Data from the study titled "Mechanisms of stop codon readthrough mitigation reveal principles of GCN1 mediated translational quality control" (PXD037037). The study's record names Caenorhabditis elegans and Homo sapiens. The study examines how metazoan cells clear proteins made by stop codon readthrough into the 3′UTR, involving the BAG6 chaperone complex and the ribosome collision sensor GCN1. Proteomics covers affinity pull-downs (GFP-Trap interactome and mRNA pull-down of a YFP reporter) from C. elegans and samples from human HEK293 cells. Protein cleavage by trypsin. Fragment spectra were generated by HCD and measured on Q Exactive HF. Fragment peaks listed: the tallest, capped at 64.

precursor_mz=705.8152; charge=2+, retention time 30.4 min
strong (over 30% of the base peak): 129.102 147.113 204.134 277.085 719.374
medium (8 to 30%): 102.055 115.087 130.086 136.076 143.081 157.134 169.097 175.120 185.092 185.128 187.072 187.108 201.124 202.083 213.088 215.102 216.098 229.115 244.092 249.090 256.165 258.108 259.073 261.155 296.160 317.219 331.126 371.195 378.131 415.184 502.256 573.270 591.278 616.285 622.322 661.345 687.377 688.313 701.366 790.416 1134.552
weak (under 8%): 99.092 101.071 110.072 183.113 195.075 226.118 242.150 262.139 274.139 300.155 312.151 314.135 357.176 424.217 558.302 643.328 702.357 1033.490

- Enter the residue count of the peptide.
  Residues: 12.

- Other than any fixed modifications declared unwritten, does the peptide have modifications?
  Yes, list oxidation on M1.

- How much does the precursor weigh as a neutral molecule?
  In daltons, 1409.616, from (m/z − 1.00728) × 2.

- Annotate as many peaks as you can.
  y1+ +K: 147.113
y2+ +N: 261.155
y3+ +Y: 424.217
y5+ +PT: 622.322
y6+ +P: 719.374
y7+ +A: 790.416
y9+ +NE: 1033.490
y10+ +T: 1134.552
b2+ +M(ox)E: 277.085
b3+ +T: 378.131
y1-H2O+: 129.102
y1-NH3+: 130.086
y6-H2O+: 701.366
y6-NH3+: 702.357
b2-CH4SO+: 213.088
b2-H2O+: 259.073
b3-CH4SO+: 314.135
a2+: 249.090
PPT internal: 296.160
PPTYN internal: 573.270
E immonium: 102.055
Y immonium: 136.076

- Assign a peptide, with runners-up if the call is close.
  M(ox)ETNEAPPTYNK (0.99)

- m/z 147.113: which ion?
  Ion y1+ is the peak at m/z 147.113: the last residue (K), charge 1+.

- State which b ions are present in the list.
  b2 and b3.

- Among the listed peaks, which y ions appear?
  y1, y2, y3, y5, y6, y7, y9 and y10.

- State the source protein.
  V-type proton ATPase 116 kDa subunit a 1 (unc-32, P30628, Caenorhabditis elegans), residues 391 to 402.